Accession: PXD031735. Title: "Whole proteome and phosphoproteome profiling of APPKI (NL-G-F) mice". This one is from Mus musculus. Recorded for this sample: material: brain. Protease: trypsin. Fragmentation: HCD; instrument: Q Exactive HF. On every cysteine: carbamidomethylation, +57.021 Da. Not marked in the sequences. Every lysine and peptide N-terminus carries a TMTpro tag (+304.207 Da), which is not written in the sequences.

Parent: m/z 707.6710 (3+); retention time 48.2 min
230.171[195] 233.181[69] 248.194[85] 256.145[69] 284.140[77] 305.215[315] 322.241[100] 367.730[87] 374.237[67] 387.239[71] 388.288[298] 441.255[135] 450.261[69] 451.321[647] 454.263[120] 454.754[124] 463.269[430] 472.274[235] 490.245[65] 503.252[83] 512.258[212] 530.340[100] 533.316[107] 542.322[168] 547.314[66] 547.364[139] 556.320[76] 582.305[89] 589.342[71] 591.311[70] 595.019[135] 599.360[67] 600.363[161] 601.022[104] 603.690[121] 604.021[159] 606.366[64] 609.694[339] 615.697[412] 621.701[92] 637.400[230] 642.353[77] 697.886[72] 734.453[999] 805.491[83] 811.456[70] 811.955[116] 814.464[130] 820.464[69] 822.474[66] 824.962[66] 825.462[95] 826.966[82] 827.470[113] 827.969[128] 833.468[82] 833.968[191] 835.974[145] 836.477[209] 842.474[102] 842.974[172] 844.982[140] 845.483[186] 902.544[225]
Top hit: S(+79.97)RSRT(+79.97)S(+79.97)PAPWK
Estimated confidence: moderate
Could also be: SRS(+79.97)RT(+79.97)S(+79.97)PAPWK, very low; S(+79.97)RS(+79.97)RTS(+79.97)PAPWK, very low
The doubt is over which residue is modified.
Organism: Mus musculus
Neutral mass: 2119.991 Da
Peak annotations (top candidate):
m/z 734.453: y3
m/z 451.321: y1
m/z 305.215: whole tag
m/z 637.400: y2
m/z 902.544: y5
m/z 530.340: b2-H3PO4
m/z 367.730: y3(2+)
m/z 805.491: y4
m/z 387.239: b4-H3PO4(2+)